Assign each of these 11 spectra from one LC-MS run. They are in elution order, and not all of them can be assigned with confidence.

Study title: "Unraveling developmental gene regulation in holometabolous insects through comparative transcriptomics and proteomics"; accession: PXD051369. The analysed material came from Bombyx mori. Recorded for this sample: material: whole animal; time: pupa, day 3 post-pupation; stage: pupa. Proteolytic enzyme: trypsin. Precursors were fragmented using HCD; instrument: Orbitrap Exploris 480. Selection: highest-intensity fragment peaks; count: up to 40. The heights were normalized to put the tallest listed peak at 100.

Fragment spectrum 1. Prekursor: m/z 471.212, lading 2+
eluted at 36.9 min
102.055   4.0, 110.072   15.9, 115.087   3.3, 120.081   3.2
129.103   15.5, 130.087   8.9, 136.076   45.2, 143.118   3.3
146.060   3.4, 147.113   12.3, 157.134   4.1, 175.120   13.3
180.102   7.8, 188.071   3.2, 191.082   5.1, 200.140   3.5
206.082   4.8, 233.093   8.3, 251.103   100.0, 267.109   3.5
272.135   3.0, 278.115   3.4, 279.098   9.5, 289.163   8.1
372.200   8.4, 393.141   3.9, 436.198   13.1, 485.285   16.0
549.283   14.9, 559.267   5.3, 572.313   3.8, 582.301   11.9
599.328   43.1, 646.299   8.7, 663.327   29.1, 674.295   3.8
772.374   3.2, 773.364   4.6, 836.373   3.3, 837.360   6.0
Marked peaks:
- 175.120: y1+
- 289.163: y2+
- 436.198: y3+
- 549.283: y4+
- 663.327: y5+
- 279.098: b2+
- 393.141: b3+
- 272.135: y2-NH3+
- 372.200: y3-CH4SO+
- 485.285: y4-CH4SO+
- 599.328: y5-CH4SO+
- 646.299: y5-NH3+
- 251.103: a2+
- 278.115: int YN
- 136.076: imm. Y
Putative peptide: DYNLM[+15.9949]NR
Conf.: very strong
Other contenders: none found

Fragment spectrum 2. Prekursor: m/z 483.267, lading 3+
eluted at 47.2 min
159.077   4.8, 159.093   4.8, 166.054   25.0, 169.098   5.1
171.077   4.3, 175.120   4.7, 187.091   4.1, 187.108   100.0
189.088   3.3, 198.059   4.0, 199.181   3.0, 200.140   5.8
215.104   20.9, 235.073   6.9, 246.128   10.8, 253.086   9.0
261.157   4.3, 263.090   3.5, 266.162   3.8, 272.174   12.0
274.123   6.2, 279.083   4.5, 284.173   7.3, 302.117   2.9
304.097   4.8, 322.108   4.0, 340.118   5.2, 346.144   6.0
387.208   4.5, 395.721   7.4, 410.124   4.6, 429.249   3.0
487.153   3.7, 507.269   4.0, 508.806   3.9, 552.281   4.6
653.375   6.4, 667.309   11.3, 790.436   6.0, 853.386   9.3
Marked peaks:
- 284.173: y2+
- 653.375: y6+
- 790.436: y7+
- 395.721: y7++
- 508.806: y9++
- 159.077: b2+
- 266.162: y2-H2O+
- 387.208: y7-NH3++
Putative peptide: GTC[+57.0215]ILLHGNVVHK
Conf.: strong
Other contenders: none found

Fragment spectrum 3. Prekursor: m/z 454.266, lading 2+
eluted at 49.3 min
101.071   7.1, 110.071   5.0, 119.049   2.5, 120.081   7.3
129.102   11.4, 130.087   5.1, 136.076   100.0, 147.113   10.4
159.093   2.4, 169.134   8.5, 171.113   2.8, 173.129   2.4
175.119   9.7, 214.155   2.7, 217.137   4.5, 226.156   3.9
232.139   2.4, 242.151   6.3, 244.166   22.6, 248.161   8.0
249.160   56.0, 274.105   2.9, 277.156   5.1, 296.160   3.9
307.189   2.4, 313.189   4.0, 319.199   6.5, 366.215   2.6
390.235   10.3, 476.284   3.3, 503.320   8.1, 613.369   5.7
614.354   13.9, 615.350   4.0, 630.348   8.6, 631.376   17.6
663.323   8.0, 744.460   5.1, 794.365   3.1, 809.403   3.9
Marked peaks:
- 147.113: y1+
- 248.161: y2+
- 319.199: y3+
- 390.235: y4+
- 503.320: y5+
- 631.376: y6+
- 744.460: y7+
- 277.156: b2+
- 129.102: y1-H2O+
- 130.087: y1-NH3+
- 613.369: y6-H2O+
- 614.354: y6-NH3+
- 307.189: y6-H2O++
- 249.160: a2+
- 214.155: int IQ-CO
- 242.151: int IQ
- 313.189: int QLA
- 101.071: imm. Q
- 136.076: imm. Y
Putative peptide: YIQLAATK
Conf.: very strong
Other contenders: none found

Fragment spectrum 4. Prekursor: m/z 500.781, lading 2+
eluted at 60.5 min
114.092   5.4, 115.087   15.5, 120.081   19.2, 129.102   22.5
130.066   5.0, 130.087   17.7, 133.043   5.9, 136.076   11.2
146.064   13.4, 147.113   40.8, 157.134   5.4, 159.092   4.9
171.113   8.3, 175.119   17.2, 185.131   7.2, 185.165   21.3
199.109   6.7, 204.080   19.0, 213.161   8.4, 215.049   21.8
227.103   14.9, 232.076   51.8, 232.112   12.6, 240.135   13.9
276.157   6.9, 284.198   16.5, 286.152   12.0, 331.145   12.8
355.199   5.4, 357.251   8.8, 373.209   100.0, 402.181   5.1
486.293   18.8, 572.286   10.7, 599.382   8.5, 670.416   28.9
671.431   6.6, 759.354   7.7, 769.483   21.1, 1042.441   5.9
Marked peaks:
- 147.113: y1+
- 276.157: y2+
- 373.209: y3+
- 486.293: y4+
- 599.382: y5+
- 670.416: y6+
- 769.483: y7+
- 232.076: b2+
- 331.145: b3+
- 402.181: b4+
- 129.102: y1-H2O+
- 130.087: y1-NH3+
- 355.199: y3-H2O+
- 204.080: a2+
- 157.134: int AI-CO
- 171.113: int VA
- 185.131: int AI
- 199.109: int PE-CO
- 227.103: int PE
- 284.198: int VAI
- 133.043: imm. C(cam)
Putative peptide: AC[+57.0215]VAILPEK
Conf.: very strong
Other contenders: none found

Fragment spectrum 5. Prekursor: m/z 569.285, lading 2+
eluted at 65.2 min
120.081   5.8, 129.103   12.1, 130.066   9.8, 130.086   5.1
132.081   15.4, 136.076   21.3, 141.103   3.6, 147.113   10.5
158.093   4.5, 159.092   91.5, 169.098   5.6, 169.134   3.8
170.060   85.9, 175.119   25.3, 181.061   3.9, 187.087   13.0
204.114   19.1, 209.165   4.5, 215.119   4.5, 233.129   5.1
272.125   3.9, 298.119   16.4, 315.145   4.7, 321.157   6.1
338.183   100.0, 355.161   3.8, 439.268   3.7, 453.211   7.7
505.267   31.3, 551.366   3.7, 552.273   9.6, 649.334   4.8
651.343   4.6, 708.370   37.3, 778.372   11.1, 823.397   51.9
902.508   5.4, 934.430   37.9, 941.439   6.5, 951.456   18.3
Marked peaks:
- 175.119: y1+
- 778.372: y7+
- 941.439: y8+
- 158.093: y1-NH3+
- 169.134: a2+
- 136.076: imm. Y
Putative peptide: VPYC[+57.0215]ALGAMR
Conf.: moderate
Other contenders: none found

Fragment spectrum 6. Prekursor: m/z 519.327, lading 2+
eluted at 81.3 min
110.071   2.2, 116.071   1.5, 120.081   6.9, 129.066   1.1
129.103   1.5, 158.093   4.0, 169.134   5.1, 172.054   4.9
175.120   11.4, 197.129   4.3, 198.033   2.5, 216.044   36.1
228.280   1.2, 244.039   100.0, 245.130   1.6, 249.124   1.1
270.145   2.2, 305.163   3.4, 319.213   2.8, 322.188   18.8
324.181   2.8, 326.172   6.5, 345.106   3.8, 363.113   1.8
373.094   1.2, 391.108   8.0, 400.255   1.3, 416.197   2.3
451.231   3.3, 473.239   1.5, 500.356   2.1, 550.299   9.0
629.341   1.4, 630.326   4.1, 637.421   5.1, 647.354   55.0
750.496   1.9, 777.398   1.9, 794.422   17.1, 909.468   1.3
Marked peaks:
- 175.120: y1+
- 500.356: y4+
- 637.421: y5+
- 319.213: y5++
- 750.496: y6+
- 158.093: y1-NH3+
- 270.145: b3-H2O+
- 110.071: imm. H
Putative peptide: SSLLHVLLR
Conf.: strong
Other contenders: none found

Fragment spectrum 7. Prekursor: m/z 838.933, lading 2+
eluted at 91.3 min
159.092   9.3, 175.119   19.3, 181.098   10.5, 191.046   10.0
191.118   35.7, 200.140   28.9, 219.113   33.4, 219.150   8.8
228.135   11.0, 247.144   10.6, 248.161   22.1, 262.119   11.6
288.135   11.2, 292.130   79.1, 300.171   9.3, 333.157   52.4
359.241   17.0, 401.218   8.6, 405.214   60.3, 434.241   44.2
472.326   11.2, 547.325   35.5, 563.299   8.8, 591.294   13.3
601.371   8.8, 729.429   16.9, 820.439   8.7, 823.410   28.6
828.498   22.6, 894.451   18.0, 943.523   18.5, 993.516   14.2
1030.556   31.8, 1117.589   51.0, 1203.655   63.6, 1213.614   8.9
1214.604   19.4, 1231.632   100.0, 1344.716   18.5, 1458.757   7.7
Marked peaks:
- 175.119: y1+
- 359.241: y3+
- 472.326: y4+
- 601.371: y5+
- 729.429: y6+
- 828.498: y7+
- 943.523: y8+
- 1030.556: y9+
- 1117.589: y10+
- 1231.632: y11+
- 1344.716: y12+
- 1458.757: y13+
- 219.113: b2+
- 333.157: b3+
- 1213.614: y11-H2O+
- 1214.604: y11-NH3+
- 191.118: a2+
- 200.140: int NI-CO
- 228.135: int NI
- 262.119: int FN
Putative peptide: AFNINSSDVQEIALR
Conf.: very strong
Other contenders: none found

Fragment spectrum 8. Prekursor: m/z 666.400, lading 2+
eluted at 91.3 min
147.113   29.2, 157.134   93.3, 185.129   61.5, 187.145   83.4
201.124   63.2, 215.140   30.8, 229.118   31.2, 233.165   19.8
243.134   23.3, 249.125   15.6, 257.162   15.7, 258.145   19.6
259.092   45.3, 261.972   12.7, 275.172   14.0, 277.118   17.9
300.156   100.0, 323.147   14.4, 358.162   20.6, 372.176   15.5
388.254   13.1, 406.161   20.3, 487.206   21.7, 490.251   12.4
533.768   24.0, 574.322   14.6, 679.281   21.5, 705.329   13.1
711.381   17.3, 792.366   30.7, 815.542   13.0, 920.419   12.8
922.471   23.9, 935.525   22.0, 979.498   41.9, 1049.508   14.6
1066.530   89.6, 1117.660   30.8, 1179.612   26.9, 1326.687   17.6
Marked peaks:
- 815.542: y7+
- 1117.660: y10+
- 215.140: b2+
- 187.145: a2+
Putative peptide: TLSSQTIILLSR
Conf.: weak
Other contenders: none found
Probably mixed in: LADLEEFISGPNHADIQK/3 at m/z 666.34, with y1+ 147.113, b2+ 185.129, y2+ 275.172, b3+ 300.156, y3+ 388.254, y5+ 574.322, y6+ 711.381, y8+ 922.471, y9+ 979.498, y10+ 1066.530, y11+ 1179.612, y12+ 1326.687

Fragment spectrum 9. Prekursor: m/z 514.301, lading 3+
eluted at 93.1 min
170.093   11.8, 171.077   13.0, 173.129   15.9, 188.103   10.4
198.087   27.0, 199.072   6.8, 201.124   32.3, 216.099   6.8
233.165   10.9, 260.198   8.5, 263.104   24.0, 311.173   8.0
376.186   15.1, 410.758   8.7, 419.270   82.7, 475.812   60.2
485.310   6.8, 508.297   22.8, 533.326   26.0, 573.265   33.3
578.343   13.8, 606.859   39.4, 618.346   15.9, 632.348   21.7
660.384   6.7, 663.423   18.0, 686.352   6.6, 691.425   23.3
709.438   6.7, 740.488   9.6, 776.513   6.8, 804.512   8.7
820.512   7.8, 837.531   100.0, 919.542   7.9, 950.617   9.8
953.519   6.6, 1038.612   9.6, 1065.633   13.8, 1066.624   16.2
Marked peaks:
- 260.198: y2+
- 485.310: y5+
- 837.531: y8+
- 419.270: y8++
- 950.617: y9+
- 475.812: y9++
- 533.326: y10++
- 606.859: y11++
- 216.099: b2+
- 820.512: y8-NH3+
- 410.758: y8-NH3++
- 198.087: b2-H2O+
- 199.072: b2-NH3+
- 311.173: b3-H2O+
- 573.265: b5-H2O+
- 686.352: b6-H2O+
- 632.348: b12-H2O++
- 188.103: a2+
- 508.297: p-H2O+++
- 173.129: int SL-CO
- 201.124: int SL
- 263.104: int FD
- 376.186: int LFD
- 578.343: int PVRPGA
Putative peptide: QSLFDLPVRPGAIK
Conf.: very strong
Other contenders: none found

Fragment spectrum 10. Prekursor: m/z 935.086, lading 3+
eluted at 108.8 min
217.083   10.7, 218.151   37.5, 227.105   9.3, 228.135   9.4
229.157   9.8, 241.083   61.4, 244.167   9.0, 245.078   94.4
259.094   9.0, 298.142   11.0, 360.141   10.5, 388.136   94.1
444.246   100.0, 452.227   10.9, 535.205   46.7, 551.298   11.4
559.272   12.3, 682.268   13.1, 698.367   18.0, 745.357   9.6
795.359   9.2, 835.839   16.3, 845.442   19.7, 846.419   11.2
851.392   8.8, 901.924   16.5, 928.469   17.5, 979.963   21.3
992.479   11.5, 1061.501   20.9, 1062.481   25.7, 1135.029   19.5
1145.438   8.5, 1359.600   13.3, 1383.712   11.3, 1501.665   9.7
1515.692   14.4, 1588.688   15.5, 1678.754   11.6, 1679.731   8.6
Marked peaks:
- 218.151: y2+
- 444.246: y4+
- 559.272: y5+
- 745.357: y6+
- 1062.481: y9+
- 1501.665: y13+
- 1588.688: y14+
- 851.392: y15++
- 901.924: y16++
- 979.963: y18++
- 1061.501: y19++
- 1135.029: y20++
- 259.094: b2+
- 388.136: b3+
- 535.205: b4+
- 682.268: b5+
- 241.083: b2-H2O+
- 360.141: a3+
- 217.083: int SE
- 227.105: int PE
- 245.078: int DE
- 298.142: int PEA
Putative peptide: [+42.0106]-TDEFFYGVTLSSSHQSETWDPEAK
Conf.: very strong
Other contenders: none found

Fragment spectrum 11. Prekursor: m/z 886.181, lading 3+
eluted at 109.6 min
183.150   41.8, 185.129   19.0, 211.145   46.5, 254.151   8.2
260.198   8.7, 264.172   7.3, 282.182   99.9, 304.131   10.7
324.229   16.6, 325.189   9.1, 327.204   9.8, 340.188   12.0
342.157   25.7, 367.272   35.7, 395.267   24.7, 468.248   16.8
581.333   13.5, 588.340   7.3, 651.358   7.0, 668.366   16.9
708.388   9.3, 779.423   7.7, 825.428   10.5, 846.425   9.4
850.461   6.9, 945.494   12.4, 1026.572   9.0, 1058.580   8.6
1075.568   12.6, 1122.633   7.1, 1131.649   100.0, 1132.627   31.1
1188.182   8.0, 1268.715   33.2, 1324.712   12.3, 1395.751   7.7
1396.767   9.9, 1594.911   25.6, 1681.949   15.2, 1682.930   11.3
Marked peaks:
- 260.198: y2+
- 588.340: y5+
- 846.425: y7+
- 945.494: y8+
- 1058.580: y9+
- 1268.715: y11+
- 1594.911: y14+
- 1681.949: y15+
- 1026.572: y18++
- 1131.649: y20++
- 1188.182: y21++
- 282.182: b3+
- 395.267: b4+
- 1122.633: y20-H2O++
- 264.172: b3-H2O+
- 367.272: a4+
- 183.150: int PL-CO
- 211.145: int PL
- 324.229: int PLI
- 327.204: int PTK
- 340.188: int PIE
- 468.248: int PIEQ
- 581.333: int PIEQL
- 668.366: int PIEQLS
Putative peptide: APLIPIEQLSPTKPLIVEEAQELK
Conf.: strong
Other contenders: none found